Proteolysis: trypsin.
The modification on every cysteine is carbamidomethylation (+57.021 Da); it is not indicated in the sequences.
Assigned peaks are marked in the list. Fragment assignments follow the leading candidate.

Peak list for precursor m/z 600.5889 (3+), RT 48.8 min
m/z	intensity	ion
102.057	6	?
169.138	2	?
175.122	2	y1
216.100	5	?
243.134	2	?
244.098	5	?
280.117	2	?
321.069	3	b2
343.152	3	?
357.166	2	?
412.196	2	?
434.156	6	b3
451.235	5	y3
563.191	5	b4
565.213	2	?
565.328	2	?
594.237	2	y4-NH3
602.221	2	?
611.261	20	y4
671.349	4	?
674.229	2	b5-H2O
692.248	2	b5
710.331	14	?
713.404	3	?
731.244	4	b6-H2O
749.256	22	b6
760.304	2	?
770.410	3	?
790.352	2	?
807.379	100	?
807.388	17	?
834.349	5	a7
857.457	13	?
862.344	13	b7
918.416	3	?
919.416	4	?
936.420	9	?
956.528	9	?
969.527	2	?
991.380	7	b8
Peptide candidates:
1. CCLEEGLEPTCFER 90%
PTMs: only the fixed ones
Elemental formula: C73H114N20O27S3
Calculated mass: 1798.7324 Da
Mass error: +6.9 ppm
Backbone bonds with an ion: 10 of 13
Precursor neutral mass: 1798.745 Da
Order not fixed by the main ion series: P9-T10, F12-E13